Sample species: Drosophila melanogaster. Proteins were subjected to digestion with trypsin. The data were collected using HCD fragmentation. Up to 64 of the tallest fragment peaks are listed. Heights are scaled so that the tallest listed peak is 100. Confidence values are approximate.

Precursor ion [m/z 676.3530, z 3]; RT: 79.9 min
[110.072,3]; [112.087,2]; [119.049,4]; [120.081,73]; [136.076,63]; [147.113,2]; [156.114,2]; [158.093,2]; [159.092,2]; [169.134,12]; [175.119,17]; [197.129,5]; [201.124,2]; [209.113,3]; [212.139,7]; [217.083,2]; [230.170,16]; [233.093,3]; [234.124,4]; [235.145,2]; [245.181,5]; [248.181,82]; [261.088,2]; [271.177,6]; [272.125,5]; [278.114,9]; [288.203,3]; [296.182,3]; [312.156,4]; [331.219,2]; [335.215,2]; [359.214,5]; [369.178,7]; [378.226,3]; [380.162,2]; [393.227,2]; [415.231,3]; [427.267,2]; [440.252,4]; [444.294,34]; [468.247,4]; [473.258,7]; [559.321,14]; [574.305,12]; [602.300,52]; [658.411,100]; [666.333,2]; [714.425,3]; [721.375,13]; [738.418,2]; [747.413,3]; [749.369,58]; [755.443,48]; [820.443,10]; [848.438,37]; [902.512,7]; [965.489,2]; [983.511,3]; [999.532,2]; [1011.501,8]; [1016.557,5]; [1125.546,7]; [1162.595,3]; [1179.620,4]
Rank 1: [+229.1629]-ENEFVYNFPVDGVIR, probability 99%
Chemical formula: C91[13C]4H140N21[15N]O27
Calculated monoisotopic mass: 2026.0363 Da
Precursor error: +0.4 ppm
Cleavages seen: 12 of 14
Protein: GM14286p (Pdp, Q9W3Q1)
Protein positions: 45-59
Precursor neutral mass: 2026.037 Da
Residues whose order the peaks leave open: P9-V10, G12-V13
Ions assigned: {"120.081": "imm. F", "136.076": "imm. Y", "749.369": "b4", "602.300": "b3", "755.443": "y7", "848.438": "b5", "444.294": "y4", "175.119": "y1", "230.170": "tag ion", "559.321": "y5", "721.375": "a4", "169.134": "int PV-CO", "574.305": "a3", "820.443": "a5", "278.114": "int YN", "1011.501": "b6", "1125.546": "b7", "473.258": "b2", "369.178": "int PVDG", "902.512": "y8", "271.177": "y2-NH3", "272.125": "int VDG", "1016.557": "y9", "197.129": "int PV", "359.214": "b1", "468.247": "int PVDGV", "312.156": "int PVD", "1179.620": "y10", "288.203": "y2", "983.511": "a6", "1162.595": "y10-NH3", "378.226": "y7 2+", "738.418": "y7-NH3", "112.087": "imm. R-NH3", "158.093": "y1-NH3", "331.219": "a1", "999.532": "y9-NH3", "427.267": "y4-NH3"}